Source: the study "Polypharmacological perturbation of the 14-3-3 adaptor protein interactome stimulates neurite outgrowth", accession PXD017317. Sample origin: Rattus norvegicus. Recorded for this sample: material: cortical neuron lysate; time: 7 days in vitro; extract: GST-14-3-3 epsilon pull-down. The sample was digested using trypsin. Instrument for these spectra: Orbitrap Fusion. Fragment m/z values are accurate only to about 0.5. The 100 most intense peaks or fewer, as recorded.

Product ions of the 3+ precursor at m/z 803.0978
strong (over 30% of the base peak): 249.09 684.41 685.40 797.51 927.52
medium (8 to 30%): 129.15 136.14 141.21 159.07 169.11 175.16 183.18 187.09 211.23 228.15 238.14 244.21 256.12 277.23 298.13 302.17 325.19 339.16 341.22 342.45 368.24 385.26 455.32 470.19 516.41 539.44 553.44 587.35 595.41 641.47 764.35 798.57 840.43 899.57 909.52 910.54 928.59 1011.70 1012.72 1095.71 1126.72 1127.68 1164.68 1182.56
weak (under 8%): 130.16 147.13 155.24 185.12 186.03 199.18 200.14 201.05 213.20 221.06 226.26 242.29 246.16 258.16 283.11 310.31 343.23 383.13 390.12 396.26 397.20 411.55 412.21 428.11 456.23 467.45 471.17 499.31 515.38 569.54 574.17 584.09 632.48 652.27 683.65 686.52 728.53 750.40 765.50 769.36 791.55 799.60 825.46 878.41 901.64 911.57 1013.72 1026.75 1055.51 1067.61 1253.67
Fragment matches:
y1+ +R: 175.16
y3+ +PL: 385.26
y4+ +M: 516.41
y5+ +A: 587.35
y6+ +P: 684.41
y7+ +L: 797.51
y8+ +L: 910.54
y9+ +T: 1011.70
y10+ +D: 1126.72
b2+ +AR: 228.15
b3+ +P: 325.19
b4+ +A: 396.26
b6+ +AQ: 595.41
b6++: 298.13
b8+ +SS: 769.36
b9+ +A: 840.43
b10+ +S: 927.52
b12+ +PA: 1095.71
b13+ +S: 1182.56
b14++ +V: 641.47
y4-NH3+: 499.31
b2-NH3+: 211.23
b10-H2O+: 909.52
b12-H2O++: 539.44
a2+: 200.14
y3-NH3+ or a4+: 368.24
y6+ isotope: 685.40
y7+ isotope: 798.57
y8+ isotope: 911.57
b10+ isotope: 928.59
y10+ isotope: 1127.68
ID: ARPAAQSSASPASVDTLLPAMPLR (99%)
Precursor mass error: +1.1 ppm | Share of listed intensity explained: 48% | Backbone bonds with an ion: 18 of 23 | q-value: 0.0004 | Taxon: Rattus norvegicus | Neutral mass: 2406.272 Da | Residues whose order the peaks leave open: A1-R2, A5-Q6, P11-A12, P22-L23